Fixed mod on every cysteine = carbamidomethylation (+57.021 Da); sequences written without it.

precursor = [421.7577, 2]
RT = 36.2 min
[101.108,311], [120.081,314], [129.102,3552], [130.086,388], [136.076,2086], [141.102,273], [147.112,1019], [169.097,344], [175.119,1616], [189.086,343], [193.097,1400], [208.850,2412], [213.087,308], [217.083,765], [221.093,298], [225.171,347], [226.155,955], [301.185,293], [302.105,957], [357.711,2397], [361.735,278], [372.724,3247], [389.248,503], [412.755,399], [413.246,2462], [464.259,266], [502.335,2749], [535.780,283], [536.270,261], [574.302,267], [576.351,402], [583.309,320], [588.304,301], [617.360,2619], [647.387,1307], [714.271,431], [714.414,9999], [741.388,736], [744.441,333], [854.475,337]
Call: KPDITLR
Estimated confidence: 99%
Modifications: none
Theoretical neutral mass: 841.5022 Da
Mass error: -1.5 ppm
Share of listed intensity explained: 51%
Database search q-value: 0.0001
Protein match: Probable tRNA sulfurtransferase (thiI, A0A3S6QTE5)
Residues: 145-151
Species: Liquorilactobacillus hordei
Peak labels: 175.119 [y1], 389.248 [y3], 502.335 [y4], 617.360 [y5], 714.414 [y6], 357.711 [y6^2], 226.155 [b2], 101.108 [a1], 412.755 [prec-18^2], 413.246 [prec-17^2], 213.087 [internal-PD]
Likely co-fragmented peptide: VPAFKPGK, 2+, precursor 422.26. Ions: 147.112 [y1], 301.185 [y3], 576.351 [y5], 647.387 [y6], 744.441 [y7]

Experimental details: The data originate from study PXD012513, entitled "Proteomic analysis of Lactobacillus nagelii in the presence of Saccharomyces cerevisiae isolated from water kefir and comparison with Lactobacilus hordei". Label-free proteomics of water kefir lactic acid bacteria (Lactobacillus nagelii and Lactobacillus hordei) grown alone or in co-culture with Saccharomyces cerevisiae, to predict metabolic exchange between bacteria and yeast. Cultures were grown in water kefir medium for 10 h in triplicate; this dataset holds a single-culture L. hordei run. Experimental condition: organism: Liquorilactobacillus hordei; strain: TMW 1.1822; material: whole culture cells; treatment: none (single culture); time: 10 hour; medium: water kefir medium. The proteins underwent trypsin digestion. Acquisition details: instrument Q Exactive HF, fragmentation HCD.